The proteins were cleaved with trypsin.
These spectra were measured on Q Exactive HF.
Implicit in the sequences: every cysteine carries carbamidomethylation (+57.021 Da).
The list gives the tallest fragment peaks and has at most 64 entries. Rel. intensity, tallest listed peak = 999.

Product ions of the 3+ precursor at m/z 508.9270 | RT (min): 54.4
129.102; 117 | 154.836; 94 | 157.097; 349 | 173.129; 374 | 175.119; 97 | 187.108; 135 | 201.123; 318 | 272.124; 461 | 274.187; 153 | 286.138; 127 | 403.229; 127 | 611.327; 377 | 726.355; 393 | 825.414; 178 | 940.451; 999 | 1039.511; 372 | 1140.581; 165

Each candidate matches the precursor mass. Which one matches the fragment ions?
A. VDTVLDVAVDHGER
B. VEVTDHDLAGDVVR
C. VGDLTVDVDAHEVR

The answer is C. The b and y ions that match come to 1 for A, 2 for B and 11 for C.

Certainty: firm
Identified fragments: 129.102 is a2 | 157.097 is b2 | 173.129 is int TV-CO | 175.119 is y1 | 201.123 is int TV | 272.124 is b3 | 274.187 is y2 | 286.138 is int GDL | 403.229 is y3 | 611.327 is y5 | 726.355 is y6 | 825.414 is y7 | 940.451 is y8 | 1039.511 is y9 | 1140.581 is y10